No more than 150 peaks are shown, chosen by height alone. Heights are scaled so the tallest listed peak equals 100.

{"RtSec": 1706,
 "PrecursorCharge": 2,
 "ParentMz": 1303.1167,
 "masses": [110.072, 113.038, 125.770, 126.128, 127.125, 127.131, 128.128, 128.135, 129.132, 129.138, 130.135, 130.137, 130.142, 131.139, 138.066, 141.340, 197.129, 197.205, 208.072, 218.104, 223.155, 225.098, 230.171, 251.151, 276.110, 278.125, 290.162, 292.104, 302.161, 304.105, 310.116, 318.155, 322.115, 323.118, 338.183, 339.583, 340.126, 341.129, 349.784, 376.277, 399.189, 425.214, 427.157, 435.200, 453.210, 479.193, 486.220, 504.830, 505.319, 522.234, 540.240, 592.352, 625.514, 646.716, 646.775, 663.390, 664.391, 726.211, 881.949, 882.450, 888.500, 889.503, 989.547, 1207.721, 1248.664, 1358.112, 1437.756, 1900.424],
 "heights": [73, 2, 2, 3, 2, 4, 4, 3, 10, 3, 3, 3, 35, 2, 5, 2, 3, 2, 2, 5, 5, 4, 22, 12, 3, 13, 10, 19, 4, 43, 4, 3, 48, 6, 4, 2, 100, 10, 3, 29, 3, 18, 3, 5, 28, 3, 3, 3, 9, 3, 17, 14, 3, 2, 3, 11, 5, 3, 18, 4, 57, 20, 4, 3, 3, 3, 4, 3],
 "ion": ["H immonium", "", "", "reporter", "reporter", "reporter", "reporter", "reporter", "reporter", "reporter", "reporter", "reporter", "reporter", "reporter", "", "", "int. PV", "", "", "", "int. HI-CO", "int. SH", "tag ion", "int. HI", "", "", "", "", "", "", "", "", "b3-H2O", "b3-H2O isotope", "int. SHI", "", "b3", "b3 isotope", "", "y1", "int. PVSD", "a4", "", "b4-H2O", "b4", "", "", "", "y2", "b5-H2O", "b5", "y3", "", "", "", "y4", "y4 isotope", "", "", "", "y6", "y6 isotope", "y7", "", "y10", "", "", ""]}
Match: DSHISPVSDAC[Carbamidomethyl]STGTTTPQASEK[TMT6plex]
Match confidence: strong
PTMs: carbamidomethylation on C11 and a TMT 6/10/11-plex tag on K23 | Intensity explained: 76% | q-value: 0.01 | Observed mass: 2604.219 Da | Residues whose order the peaks leave open: D1-H3, P6-T13, G14-T16, P18-Q19

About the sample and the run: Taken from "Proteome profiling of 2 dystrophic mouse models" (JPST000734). Taxonomy: Mus musculus. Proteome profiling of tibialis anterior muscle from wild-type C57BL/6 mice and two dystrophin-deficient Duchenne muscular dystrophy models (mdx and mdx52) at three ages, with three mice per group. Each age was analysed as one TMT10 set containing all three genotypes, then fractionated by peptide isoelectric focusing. Experimental condition: strain: C57BL/6 background; material: tibialis anterior muscle; health: mixed: healthy and Duchenne muscular dystrophy models; multiplexed genotypes: wild type, mdx, mdx52 (3 mice each); fraction: IEF fraction 42. Digestion of the proteins employed trypsin. Recorded with HCD fragmentation (instrument: Q Exactive).